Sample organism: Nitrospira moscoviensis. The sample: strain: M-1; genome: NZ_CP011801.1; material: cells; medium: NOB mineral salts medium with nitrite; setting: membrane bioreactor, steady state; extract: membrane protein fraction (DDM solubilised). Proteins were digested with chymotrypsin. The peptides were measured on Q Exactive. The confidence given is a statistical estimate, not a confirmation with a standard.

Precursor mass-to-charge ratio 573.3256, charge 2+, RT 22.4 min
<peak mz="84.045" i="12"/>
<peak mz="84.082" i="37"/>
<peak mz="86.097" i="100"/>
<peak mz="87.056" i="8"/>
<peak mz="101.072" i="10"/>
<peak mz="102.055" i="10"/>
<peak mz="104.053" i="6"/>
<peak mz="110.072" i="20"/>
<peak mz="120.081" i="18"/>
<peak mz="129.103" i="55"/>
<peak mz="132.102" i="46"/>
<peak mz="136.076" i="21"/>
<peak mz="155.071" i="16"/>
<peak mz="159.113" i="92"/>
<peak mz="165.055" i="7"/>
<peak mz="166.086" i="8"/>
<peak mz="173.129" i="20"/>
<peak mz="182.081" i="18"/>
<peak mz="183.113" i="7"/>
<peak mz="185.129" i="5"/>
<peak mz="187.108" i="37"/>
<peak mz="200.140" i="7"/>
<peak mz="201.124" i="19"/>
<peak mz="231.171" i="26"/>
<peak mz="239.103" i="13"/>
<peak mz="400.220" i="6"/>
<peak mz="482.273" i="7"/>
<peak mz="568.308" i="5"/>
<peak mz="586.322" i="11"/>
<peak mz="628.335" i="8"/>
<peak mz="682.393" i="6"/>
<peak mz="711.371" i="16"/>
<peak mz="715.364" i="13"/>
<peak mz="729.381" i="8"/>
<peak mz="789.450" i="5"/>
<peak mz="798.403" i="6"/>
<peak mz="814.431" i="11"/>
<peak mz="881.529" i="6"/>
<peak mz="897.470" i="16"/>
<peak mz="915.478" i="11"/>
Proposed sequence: SVGDKVEVTVL, probability 99%
Chemical formula: C50H88N12O18 | Cleavages seen: 6 of 10 | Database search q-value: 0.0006 | Source protein: Small ribosomal subunit protein bS1 (rpsA, A0A0K2G782) | Residues: 244-254 | Organism: Nitrospira moscoviensis
Ion assignments: 86.097 imm. L/I | 159.113 a2 | 132.102 y1 | 84.082 imm. K-NH3 | 187.108 b2 | 231.171 y2 | 173.129 internal-VT-CO | 201.124 internal-VT | 897.470 b9-H2O | 715.364 b7 | 84.045 imm. E-H2O | 915.478 b9 | 586.322 b6 | 814.431 b8 | 102.055 imm. E | 183.113 internal-VT-H2O | 400.220 internal-VGDK | 568.308 b6-H2O